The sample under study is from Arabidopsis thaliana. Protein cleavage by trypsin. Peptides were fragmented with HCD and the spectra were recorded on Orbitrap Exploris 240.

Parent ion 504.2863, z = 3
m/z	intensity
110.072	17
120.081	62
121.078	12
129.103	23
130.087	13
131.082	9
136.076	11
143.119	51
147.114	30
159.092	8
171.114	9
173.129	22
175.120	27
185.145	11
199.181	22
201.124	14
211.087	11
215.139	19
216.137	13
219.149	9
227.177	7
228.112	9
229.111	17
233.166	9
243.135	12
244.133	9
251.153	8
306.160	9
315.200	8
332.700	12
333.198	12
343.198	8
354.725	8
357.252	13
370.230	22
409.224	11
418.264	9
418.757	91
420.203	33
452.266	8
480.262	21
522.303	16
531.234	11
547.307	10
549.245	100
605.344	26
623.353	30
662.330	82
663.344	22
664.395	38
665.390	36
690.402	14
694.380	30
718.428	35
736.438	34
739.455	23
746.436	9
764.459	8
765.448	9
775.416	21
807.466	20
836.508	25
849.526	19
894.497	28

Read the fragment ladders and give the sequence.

The precursor m/z of 504.2863 at charge 3+ translates to a neutral mass of 1509.837 Da.

y ladder from the C-terminus, baseline water + proton = 19.018:
y1 175.120: +156.102 = R
y2 306.160: +131.040 = M
y3 420.203: +114.043 = N
y4 549.245: +129.042 = E
y5 662.330: +113.085 = L/I
y6 775.416: +113.086 = L/I
From the last y ion up to MH+: 735.43 = unidentified residues

b series, N-terminal end first, starting from the mass of a proton (1.007):
b 409.224: +408.217 = unidentified residues
b 522.303: +113.079 = L/I
b 623.353: +101.050 = T
b 736.438: +113.085 = L/I
b 849.526: +113.088 = L/I

From these steps alone: (408.217 Da)LTLLLENMR. I and L are not distinguished.

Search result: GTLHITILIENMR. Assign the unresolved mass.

The gap of 408.217 is GTLH, calculated 408.212.
Its calculated mass is 1509.834 Da, and the precursor gives 1509.837.

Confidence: 0.99
Assignments:
110.072,imm H
131.082,a2+
175.120,y1+
306.160,y2+
409.224,b4+
420.203,y3+
522.303,b5+
531.234,y4-H2O+
549.245,y4+
605.344,b6-H2O+
623.353,b6+
662.330,y5+
718.428,b7-H2O+
736.438,b7+
775.416,y6+
849.526,b8+
Likely co-fragmented peptide: LSIFETGIK, charge 2, m/z 504.29; its peaks: y1+ 147.114, b2+ 201.124, y4+ 418.264, y5+ 547.307, y6+ 694.380, y7+ 807.466, y8+ 894.497